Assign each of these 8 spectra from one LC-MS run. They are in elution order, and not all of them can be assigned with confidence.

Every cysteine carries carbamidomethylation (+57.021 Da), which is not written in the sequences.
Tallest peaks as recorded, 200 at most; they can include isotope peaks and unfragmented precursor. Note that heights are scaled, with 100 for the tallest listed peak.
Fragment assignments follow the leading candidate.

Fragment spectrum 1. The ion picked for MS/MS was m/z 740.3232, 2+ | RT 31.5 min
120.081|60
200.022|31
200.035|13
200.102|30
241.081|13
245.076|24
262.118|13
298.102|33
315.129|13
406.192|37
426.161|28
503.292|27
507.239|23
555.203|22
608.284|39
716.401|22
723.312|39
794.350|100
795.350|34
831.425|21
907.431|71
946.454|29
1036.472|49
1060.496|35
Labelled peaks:
- y4, 406.19
- y5, 507.24
- y6, 608.28
- y7, 723.31
- y8, 794.35
- y9, 907.43
- y10, 1036.47
- b2, 245.08
- b3-H2O, 298.10
- b4-H2O, 426.16
- b5-H2O, 555.20
- int(AQ), 200.10
- int(DAQ), 315.13
- y8 iso1, 795.35
Potential peptides:
  EDAQEIADTTSGDK [secure, 99%]
Mass error: -3.7 ppm | Share of listed intensity explained: 67% | Source protein: Annexin (ANXA6, A0AAF6Z0Y8)

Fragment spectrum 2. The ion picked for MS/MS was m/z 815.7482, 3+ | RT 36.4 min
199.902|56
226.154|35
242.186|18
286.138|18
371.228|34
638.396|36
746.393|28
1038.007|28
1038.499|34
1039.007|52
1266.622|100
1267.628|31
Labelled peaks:
- y6, 638.40
- y12, 1266.62
- y14 2+, 746.39
- b2, 242.19
- b3, 371.23
- b19 2+, 1038.01
- int(PK), 226.15
- y12 iso1, 1267.63
Potential peptides:
  LKEPMEPEPKPEGSEEPAVPVR [probable, 90%]
Mass error: -1.2 ppm | Share of listed intensity explained: 66%

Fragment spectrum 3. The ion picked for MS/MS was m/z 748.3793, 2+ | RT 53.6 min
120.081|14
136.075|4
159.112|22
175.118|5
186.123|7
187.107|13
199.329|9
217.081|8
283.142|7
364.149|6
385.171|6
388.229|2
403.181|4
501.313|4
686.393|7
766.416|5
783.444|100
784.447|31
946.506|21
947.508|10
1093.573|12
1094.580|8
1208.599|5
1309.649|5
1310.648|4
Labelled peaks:
- y1, 175.12
- y7, 946.51
- y8, 1093.57
- y9, 1208.60
- y10, 1309.65
- b2, 187.11
- b4, 403.18
- b4-H2O, 385.17
- a2, 159.11
- int(TD), 217.08
- int(TDF), 364.15
- immonium F, 120.08
- y7 iso1, 947.51
- y8 iso1, 1094.58
- y10 iso1, 1310.65
Potential peptides:
  SVTDFEWLKQSR [probable, 90%]
Mass error: -1.8 ppm | Share of listed intensity explained: 45% | Source protein: Dynein axonemal heavy chain 8 (DNAH8, E1B9R5)

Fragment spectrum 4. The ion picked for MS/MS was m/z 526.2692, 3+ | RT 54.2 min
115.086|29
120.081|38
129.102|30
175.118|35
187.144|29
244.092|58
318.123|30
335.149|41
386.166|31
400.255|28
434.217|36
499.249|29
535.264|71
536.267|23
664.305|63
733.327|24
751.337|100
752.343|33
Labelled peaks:
- y1, 175.12
- y2, 335.15
- y3, 434.22
- y4, 535.26
- y5, 664.31
- y6, 751.34
- b4, 386.17
- b5, 499.25
- y2-NH3, 318.12
- y6-H2O, 733.33
- a2, 115.09
- int(DQ), 244.09
- y4 iso1, 536.27
- y6 iso1, 752.34
Potential peptides:
  AADQIITLSETVCR [secure, 99%]
Mass error: -4.4 ppm | Share of listed intensity explained: 83%

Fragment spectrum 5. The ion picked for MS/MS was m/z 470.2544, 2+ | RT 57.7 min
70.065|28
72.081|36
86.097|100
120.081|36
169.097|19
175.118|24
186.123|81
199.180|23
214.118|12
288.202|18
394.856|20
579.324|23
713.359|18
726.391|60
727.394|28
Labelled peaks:
- y1, 175.12
- y5, 579.32
- y6, 726.39
- b2, 214.12
- a2, 186.12
- immonium V, 72.08
- immonium L/I, 86.10
- immonium F, 120.08
- y6 iso1, 727.39
Potential peptides:
  NVFSGIFR [probable, 90%]
Mass error: -3.4 ppm | Share of listed intensity explained: 76%

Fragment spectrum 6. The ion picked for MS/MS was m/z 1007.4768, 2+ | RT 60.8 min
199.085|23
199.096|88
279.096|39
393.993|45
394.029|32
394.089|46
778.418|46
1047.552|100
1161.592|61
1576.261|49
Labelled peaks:
- y7, 778.42
- y10, 1047.55
- y11, 1161.59
- b2, 279.10
Potential peptides:
  DYLSSATDNPTASGLFAQR [uncertain, 60%]
  something unlisted [uncertain, 40%]

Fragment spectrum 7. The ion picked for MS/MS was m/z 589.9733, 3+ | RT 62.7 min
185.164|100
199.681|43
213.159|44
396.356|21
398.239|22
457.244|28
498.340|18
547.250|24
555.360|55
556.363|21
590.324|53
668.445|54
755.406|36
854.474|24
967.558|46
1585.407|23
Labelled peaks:
- y4, 498.34
- y5, 555.36
- y6, 668.45
- y5 iso1, 556.36
Potential peptides:
  LEDPSSEGDGILGPIIR [uncertain, 60%]
  something unlisted [uncertain, 40%]

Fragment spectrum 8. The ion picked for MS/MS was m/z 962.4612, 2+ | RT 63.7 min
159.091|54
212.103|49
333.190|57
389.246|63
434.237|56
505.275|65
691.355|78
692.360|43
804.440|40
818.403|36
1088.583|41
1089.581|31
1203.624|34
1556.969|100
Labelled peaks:
- y2, 333.19
- y3, 434.24
- y4, 505.28
- y5, 691.36
- y6, 804.44
- y9, 1088.58
- y10, 1203.62
- int(PN), 212.10
- immonium W, 159.09
- y5 iso1, 692.36
- y9 iso1, 1089.58
Potential peptides:
  TSTPNGYDNGIIWATWK [probable, 90%]
Mass error: -4.4 ppm | Share of listed intensity explained: 73% | Source protein: Fibrinogen gamma-B chain (FGG, P12799)

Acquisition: The sample was obtained from Bos taurus. Cells incubated 12 h in RPMI with 20% EV-depleted FCS; EV isolated from supernatant by ultracentrifugation, trypsin-digested; nanoLC-MS/MS on Q Exactive HF with Ultimate 3000; label-free quantification in Progenesis QI, Mascot search. Sample conditions: strain: TBL20 (BL20 infected with Theileria annulata Hissar); material: extracellular vesicles from culture supernatant; treatment: Theileria annulata infection; time: 12 hours conditioning; medium: RPMI with 20% EV-depleted fetal calf serum; extract: ultracentrifugation EV pellet, tryptic digest. Protease: trypsin.